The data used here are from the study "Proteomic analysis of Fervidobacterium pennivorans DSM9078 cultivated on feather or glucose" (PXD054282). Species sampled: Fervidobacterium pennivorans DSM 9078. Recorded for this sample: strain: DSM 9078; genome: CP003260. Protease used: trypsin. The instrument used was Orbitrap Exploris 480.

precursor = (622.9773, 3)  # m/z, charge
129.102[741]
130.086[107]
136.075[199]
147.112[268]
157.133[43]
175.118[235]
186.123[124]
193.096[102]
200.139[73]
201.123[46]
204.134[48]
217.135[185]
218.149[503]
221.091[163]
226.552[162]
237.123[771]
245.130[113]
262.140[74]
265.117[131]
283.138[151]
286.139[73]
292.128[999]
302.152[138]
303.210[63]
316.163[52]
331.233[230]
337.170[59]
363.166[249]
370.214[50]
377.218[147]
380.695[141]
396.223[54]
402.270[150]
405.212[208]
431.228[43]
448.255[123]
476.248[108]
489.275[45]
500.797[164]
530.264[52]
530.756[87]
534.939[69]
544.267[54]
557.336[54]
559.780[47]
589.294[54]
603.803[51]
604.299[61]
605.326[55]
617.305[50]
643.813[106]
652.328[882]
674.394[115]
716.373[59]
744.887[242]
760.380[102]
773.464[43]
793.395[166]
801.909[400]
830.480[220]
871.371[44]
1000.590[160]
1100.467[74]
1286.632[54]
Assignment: TYNGKPFAIDEHYRR
Estimated confidence: almost certain, 99%
PTMs: none
Formula: C84H123N25O24
Calculated mass: 1865.9173 Da
Precursor mass error: -3.9 ppm
Cleavages seen: 9 of 14
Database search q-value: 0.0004
Marked peaks:
129.102[741] unknown
130.086[107] unknown
136.075[199] Imm-Y
147.112[268] unknown
157.133[43] unknown
175.118[235] y1
186.123[124] unknown
193.096[102] unknown
200.139[73] unknown
201.123[46] unknown
204.134[48] unknown
217.135[185] unknown
218.149[503] unknown
221.091[163] unknown
226.552[162] unknown
237.123[771] a2
245.130[113] unknown
262.140[74] unknown
265.117[131] b2
283.138[151] unknown
286.139[73] unknown
292.128[999] unknown
302.152[138] unknown
303.210[63] unknown
316.163[52] PFA internal
331.233[230] unknown
337.170[59] unknown
363.166[249] unknown
370.214[50] unknown
377.218[147] unknown
380.695[141] y5^2
396.223[54] unknown
402.270[150] unknown
405.212[208] unknown
431.228[43] unknown
448.255[123] unknown
476.248[108] unknown
489.275[45] unknown
500.797[164] unknown
530.264[52] y8^2
530.756[87] unknown
534.939[69] y13^3
544.267[54] unknown
557.336[54] unknown
559.780[47] unknown
589.294[54] y14^3
603.803[51] y9^2
604.299[61] unknown
605.326[55] unknown
617.305[50] prec-17^3
643.813[106] y10-17^2
652.328[882] y10^2
674.394[115] unknown
716.373[59] y11^2
744.887[242] y12^2
760.380[102] y5
773.464[43] unknown
793.395[166] y13-17^2
801.909[400] y13^2
830.480[220] unknown
871.371[44] unknown
1000.590[160] unknown
1100.467[74] unknown
1286.632[54] y10-17